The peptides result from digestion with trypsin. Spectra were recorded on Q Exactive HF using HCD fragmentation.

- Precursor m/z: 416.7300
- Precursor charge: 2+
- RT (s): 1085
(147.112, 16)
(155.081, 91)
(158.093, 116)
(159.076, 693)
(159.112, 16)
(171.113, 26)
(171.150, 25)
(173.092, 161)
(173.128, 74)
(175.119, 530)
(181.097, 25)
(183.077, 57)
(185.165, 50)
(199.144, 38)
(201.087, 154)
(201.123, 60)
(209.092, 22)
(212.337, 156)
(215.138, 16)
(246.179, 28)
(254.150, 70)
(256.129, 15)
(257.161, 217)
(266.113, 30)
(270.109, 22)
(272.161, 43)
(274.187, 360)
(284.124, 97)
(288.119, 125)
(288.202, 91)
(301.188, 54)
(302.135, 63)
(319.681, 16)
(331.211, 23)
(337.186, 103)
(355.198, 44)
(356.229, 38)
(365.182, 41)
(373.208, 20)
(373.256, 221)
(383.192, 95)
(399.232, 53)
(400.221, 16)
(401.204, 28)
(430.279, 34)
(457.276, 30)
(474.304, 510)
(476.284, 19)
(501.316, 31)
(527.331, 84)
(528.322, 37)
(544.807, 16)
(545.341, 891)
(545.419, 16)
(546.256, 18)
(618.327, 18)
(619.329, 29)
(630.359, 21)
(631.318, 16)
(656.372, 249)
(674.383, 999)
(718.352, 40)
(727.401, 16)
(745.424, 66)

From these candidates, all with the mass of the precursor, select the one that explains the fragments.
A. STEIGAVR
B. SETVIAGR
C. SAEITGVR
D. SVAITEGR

C, peptide SAEITGVR. Ion types: b and y; matched: 4 for A, 3 for B, 9 for C and 3 for D.

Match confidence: 0.99
Peak annotations:
175.119: y1
274.187: y2
331.211: y3
545.341: y5
674.383: y6
745.424: y7
159.076: b2
288.119: b3
401.204: b4
158.093: y1-NH3
257.161: y2-NH3
527.331: y5-H2O
656.372: y6-H2O
270.109: b3-H2O
383.192: b4-H2O
373.208: a4
173.092: internal AE-CO
183.077: internal AE-H2O
201.087: internal AE
215.138: internal IT
254.150: internal ITG-H2O
272.161: internal ITG